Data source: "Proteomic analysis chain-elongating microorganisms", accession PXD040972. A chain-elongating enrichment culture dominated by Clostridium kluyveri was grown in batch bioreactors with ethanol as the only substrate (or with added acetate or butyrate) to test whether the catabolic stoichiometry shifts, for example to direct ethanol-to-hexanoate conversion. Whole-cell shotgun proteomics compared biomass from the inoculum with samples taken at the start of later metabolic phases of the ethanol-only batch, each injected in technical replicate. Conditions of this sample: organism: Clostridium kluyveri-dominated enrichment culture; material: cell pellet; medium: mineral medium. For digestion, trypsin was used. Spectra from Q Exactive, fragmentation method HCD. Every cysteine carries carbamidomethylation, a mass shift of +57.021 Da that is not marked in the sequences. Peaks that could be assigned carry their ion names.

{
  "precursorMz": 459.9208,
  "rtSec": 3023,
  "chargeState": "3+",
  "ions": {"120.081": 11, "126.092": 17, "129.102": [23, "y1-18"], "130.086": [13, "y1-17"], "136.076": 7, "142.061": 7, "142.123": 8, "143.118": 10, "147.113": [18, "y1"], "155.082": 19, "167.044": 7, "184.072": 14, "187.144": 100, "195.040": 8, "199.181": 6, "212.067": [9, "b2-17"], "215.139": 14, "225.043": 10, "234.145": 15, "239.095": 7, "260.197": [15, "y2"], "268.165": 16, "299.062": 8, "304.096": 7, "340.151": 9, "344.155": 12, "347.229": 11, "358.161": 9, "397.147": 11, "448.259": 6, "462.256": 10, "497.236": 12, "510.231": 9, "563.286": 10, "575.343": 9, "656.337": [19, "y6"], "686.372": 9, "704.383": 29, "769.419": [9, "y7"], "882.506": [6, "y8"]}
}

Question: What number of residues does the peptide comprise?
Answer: Number of residues: 13.

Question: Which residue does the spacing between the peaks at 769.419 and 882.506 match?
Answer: Delta = 113.087; match: leucine or isoleucine (L/I) (residue mass 113.084).

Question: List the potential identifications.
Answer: {"NNPGILISGHDLK": "very strong, 99%"}

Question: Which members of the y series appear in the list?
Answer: y1, y2, y6, y7 and y8.

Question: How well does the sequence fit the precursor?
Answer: The calculated m/z equals 459.9210; accordingly, the error equals -0.5 ppm.